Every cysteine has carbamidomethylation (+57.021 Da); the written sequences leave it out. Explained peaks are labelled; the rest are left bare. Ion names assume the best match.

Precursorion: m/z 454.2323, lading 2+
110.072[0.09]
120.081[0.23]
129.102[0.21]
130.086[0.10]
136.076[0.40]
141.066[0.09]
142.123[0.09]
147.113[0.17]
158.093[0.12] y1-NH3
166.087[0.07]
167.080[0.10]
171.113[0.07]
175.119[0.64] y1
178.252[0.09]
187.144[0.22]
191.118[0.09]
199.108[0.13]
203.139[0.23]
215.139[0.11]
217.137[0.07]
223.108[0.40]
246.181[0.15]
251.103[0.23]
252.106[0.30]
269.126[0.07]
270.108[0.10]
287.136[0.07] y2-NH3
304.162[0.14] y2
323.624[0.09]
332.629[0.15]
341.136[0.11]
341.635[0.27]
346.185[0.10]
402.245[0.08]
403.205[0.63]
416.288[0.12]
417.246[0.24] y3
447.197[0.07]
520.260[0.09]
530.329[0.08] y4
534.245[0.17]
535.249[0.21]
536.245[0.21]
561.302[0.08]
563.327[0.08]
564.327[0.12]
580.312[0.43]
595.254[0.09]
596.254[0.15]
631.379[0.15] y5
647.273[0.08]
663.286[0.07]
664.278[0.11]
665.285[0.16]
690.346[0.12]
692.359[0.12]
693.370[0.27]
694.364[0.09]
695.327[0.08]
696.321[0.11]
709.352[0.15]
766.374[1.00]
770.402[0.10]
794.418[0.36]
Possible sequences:
1. M(ox)ETLLER 0.90
PTMs: oxidation on M1; Calculated monoisotopic mass: 906.4481 Da; Matched intensity: 13%; Cleavages seen: 5 of 6; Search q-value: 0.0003; Residues whose order the peaks leave open: M1-E2
Apparently also in the isolation window: KGDMYVEMGGNR/3 at m/z 452.87, with 346.185 y3 | 403.205 y4 | 534.245 y5 | 595.254 b5 | 663.286 y6

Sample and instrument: Sample species: Moorella thermoacetica ATCC 39073. Proteins extracted with 1% SDS and 8 M urea, sonicated, trypsin digested, C18 spin column cleanup; EASY-nano-LC 1200 coupled to Orbitrap Fusion Lumos, DDA, label-free. Conditions of this sample: strain: ATCC 39073. Cleaved with trypsin. Instrument used: Orbitrap Fusion Lumos. Fragmentation used: HCD.